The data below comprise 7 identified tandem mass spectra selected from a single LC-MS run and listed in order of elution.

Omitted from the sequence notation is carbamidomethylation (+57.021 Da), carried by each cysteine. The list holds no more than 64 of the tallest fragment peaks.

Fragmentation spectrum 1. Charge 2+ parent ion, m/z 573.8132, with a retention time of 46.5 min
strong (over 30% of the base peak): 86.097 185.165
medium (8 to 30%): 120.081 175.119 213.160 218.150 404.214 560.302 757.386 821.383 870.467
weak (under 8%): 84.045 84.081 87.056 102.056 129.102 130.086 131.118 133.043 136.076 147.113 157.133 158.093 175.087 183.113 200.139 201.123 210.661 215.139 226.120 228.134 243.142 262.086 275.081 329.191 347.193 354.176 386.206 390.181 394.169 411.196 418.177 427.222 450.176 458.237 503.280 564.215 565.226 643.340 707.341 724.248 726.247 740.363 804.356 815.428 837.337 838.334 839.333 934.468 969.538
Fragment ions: 86.10 -> L/I immonium | 185.17 -> a2 | 213.16 -> b2 | 870.47 -> y9-CH4SO | 404.21 -> y4 | 757.39 -> y8-CH4SO | 218.15 -> y2 | 560.30 -> y6 | 821.38 -> y8 | 934.47 -> y9 | 129.10 -> y1-H2O | 84.08 -> K-NH3 immonium | 147.11 -> y1 | 707.34 -> y7 | 643.34 -> y7-CH4SO | 228.13 -> internal-IN | 102.06 -> E immonium | 130.09 -> y1-NH3 | 503.28 -> y5 | 200.14 -> y2-H2O | 87.06 -> N immonium | 354.18 -> y7 2+ | 411.20 -> y8 2+ | 262.09 -> internal-NM[Oxidation] | 84.05 -> E-H2O immonium | 804.36 -> y8-NH3 | 418.18 -> internal-NM[Oxidation]GV | 243.14 -> y5-H2O 2+ | 386.21 -> y4-H2O | 969.54 -> y10-CH4SO | 347.19 -> y3 | 201.12 -> y2-NH3
Top candidate: IVINM[Oxidation]GVGEAK
Estimated confidence: 0.99
Mass error: +0.4 ppm
Share of listed intensity explained: 77%
Measured neutral mass: 1145.612 Da

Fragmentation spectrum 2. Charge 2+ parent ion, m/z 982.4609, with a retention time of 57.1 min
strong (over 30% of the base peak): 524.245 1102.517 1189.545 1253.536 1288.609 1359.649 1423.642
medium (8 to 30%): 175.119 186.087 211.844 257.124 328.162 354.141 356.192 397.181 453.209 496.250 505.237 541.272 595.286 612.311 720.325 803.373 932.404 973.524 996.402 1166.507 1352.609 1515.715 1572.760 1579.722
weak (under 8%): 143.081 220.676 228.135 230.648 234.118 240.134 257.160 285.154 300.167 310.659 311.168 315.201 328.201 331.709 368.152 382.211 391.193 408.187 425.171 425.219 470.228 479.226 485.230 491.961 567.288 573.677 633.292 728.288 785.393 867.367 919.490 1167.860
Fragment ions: 1189.55 -> y11-CH4SO | 1359.65 -> y13-CH4SO | 1253.54 -> y11 | 1423.64 -> y13 | 524.25 -> b7-NH3 | 1288.61 -> y12-CH4SO | 1102.52 -> y10-CH4SO | 595.29 -> b8-NH3 | 1166.51 -> y10 | 1572.76 -> y16-CH4SO | 257.12 -> b3 | 1352.61 -> y12 | 932.40 -> y8-CH4SO | 328.16 -> b4 | 720.33 -> y6 | 175.12 -> y1 | 186.09 -> internal-AN | 1579.72 -> y15 | 996.40 -> y8 | 541.27 -> b7 | 803.37 -> y7-CH4SO | 612.31 -> b8 | 505.24 -> y4 | 425.17 -> b6-NH3 | 867.37 -> y7 | 285.15 -> internal-AGGV | 143.08 -> b2 | 391.19 -> y3 | 300.17 -> a4 | 633.29 -> y5 | 368.15 -> b5-NH3 | 228.14 -> internal-GVA
Top candidate: AANAGGVAVSGLEM[Oxidation]SQNSER
Estimated confidence: 0.99
Mass error: +0.4 ppm
Share of listed intensity explained: 75%
Measured neutral mass: 1962.907 Da

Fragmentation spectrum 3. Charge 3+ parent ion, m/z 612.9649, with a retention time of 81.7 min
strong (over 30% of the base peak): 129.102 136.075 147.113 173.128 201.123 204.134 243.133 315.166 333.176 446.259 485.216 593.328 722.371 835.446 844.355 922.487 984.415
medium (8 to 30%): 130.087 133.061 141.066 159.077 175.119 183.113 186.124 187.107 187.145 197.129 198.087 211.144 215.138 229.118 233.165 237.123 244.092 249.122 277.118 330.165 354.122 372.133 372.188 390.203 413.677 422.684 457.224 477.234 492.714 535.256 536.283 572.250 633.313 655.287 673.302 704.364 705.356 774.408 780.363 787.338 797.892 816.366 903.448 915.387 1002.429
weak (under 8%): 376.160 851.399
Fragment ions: 722.37 -> y6 | 204.13 -> y2 | 173.13 -> internal-IS-CO | 593.33 -> y5 | 844.36 -> b9 | 315.17 -> y3-H2O | 333.18 -> y3 | 129.10 -> y1-H2O | 446.26 -> y4 | 485.22 -> b4 | 201.12 -> internal-IS | 922.49 -> y8 | 984.42 -> b11-H2O | 835.45 -> y7 | 243.13 -> internal-LE | 147.11 -> y1 | 372.13 -> b3 | 457.22 -> a4 | 704.36 -> y6-H2O | 915.39 -> b10 | 215.14 -> internal-LE-CO | 390.20 -> internal-LEF | 277.12 -> internal-EF | 780.36 -> b9-CH4SO | 130.09 -> y1-NH3 | 787.34 -> b8 | 186.12 -> y2-H2O | 159.08 -> internal-TG | 572.25 -> b5 | 354.12 -> b3-H2O | 330.17 -> internal-SLE | 673.30 -> b6 | 422.68 -> b9 2+ | 492.71 -> b11-H2O 2+ | 141.07 -> internal-TG-H2O | 1002.43 -> b11 | 249.12 -> internal-EF-CO | 655.29 -> b6-H2O | 372.19 -> internal-LEF-H2O | 187.11 -> y2-NH3 | 477.23 -> internal-SLEF | 705.36 -> y6-H2O isotope | 816.37 -> a9 | 413.68 -> b9-H2O 2+ | 183.11 -> internal-IS-H2O | 851.40 -> b10-CH4SO
Top candidate: M[Oxidation]SHISTGGGASLEFLEGK
Estimated confidence: 0.99
Mass error: +0.3 ppm
Share of listed intensity explained: 83%
Measured neutral mass: 1835.873 Da

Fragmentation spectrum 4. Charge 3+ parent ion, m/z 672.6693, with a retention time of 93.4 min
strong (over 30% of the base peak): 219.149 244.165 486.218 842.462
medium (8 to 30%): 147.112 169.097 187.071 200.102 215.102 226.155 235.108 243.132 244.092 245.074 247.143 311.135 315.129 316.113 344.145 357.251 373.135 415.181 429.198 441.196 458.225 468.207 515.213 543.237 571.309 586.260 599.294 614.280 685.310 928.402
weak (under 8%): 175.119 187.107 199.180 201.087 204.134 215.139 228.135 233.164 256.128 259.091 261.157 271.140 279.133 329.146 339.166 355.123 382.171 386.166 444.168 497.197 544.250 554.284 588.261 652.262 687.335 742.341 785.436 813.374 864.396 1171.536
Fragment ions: 244.17 -> y2 | 842.46 -> y8 | 316.11 -> internal-DEA | 147.11 -> y1 | 244.09 -> internal-GAD | 614.28 -> b6 | 215.10 -> b2 | 373.14 -> internal-GGEE | 226.16 -> y2-H2O | 200.10 -> internal-AAG | 685.31 -> b7 | 357.25 -> y3 | 415.18 -> b4 | 311.14 -> internal-EAQ-H2O | 543.24 -> b5 | 315.13 -> internal-AGAD | 344.15 -> b3 | 928.40 -> b10 | 429.20 -> internal-GEEL | 785.44 -> y7 | 271.14 -> internal-AQA | 742.34 -> b8 | 813.37 -> b9 | 187.11 -> a2 | 329.15 -> internal-EAQ | 544.25 -> b5 isotope | 444.17 -> internal-DEAQ
Top candidate: VDEAQAAGADFVGGEELIPK
Estimated confidence: 0.99
Mass error: +0.7 ppm
Share of listed intensity explained: 54%
Measured neutral mass: 2014.986 Da

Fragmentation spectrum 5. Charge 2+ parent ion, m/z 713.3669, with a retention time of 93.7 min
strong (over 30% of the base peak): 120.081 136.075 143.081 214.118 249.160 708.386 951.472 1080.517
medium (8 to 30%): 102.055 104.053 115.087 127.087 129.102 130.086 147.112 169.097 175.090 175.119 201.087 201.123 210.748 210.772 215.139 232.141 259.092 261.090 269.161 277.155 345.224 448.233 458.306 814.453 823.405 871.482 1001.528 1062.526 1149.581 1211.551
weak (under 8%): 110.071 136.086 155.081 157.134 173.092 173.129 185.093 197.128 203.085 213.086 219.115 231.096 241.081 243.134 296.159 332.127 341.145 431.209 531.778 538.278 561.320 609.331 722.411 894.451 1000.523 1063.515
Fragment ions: 136.08 -> Y immonium | 249.16 -> a2 | 277.16 -> b2 | 147.11 -> y1 | 129.10 -> y1-H2O | 1062.53 -> y9 | 1149.58 -> y10 | 130.09 -> y1-NH3 | 722.41 -> y6 | 1063.52 -> y9 isotope | 609.33 -> y5 | 531.78 -> y9 2+ | 341.15 -> internal-PDQ | 538.28 -> y4
Top candidate: YISPDQLADLYK
Estimated confidence: 0.95
Mass error: +0.4 ppm
Share of listed intensity explained: 29%
Measured neutral mass: 1424.719 Da

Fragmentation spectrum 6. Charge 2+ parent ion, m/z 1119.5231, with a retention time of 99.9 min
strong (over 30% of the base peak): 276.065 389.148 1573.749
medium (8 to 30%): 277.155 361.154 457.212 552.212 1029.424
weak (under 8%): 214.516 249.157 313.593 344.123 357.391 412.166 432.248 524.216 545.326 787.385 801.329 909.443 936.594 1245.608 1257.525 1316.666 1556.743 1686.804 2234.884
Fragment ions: 389.15 -> b3 | 1573.75 -> y14 | 276.07 -> b2 | 361.15 -> a3 | 552.21 -> b4 | 277.16 -> internal-IY | 524.22 -> a4 | 249.16 -> internal-IY-CO | 1556.74 -> y14-NH3 | 1316.67 -> y12 | 1686.80 -> y15 | 1245.61 -> y11 | 787.39 -> y14 2+ | 432.25 -> y4 | 545.33 -> y5
Top candidate: CDIYLPCATQNELDLDAVK
Estimated confidence: 0.90
Mass error: -1.2 ppm
Share of listed intensity explained: 82%
Measured neutral mass: 2237.032 Da

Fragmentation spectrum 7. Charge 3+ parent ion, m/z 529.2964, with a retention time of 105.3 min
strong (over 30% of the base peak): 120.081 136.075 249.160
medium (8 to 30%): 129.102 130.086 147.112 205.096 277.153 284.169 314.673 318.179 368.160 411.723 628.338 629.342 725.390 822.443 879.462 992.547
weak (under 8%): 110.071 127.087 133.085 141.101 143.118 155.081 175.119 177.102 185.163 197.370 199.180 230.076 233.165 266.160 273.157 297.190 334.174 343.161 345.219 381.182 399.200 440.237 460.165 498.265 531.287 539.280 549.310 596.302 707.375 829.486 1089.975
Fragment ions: 136.08 -> Y immonium | 120.08 -> F immonium | 249.16 -> a2 | 284.17 -> y2 | 879.46 -> y9 | 822.44 -> y8 | 318.18 -> internal-GFI | 992.55 -> y10 | 129.10 -> y1-H2O | 725.39 -> y7 | 205.10 -> internal-GF | 368.16 -> internal-YGF | 147.11 -> y1 | 411.72 -> y8 2+ | 130.09 -> y1-NH3 | 277.15 -> b2 | 334.17 -> b3 | 110.07 -> H immonium | 155.08 -> internal-GP | 440.24 -> y9 2+ | 498.27 -> y4 | 127.09 -> internal-GP-CO | 266.16 -> y2-H2O | 539.28 -> internal-PGGLVD | 399.20 -> y3 | 381.18 -> y3-H2O | 177.10 -> internal-GF-CO | 707.38 -> y7-H2O
Top candidate: LYGFILGPGGLVDHK
Estimated confidence: 0.99
Mass error: +0.6 ppm
Share of listed intensity explained: 76%
Measured neutral mass: 1584.867 Da

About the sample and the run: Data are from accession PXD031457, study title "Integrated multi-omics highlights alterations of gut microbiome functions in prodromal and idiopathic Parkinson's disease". Fecal proteins reduced (DTT), alkylated (iodoacetamide), SP3 bead clean-up, trypsin digestion, two peptide elution fractions; nanoLC on Acclaim PepMap C18 coupled via TriVersa NanoMate to Q Exactive HF, full MS 350-1550 m/z at 120,000 resolution, label-free. The proteins underwent trypsin digestion. Measured on Q Exactive HF.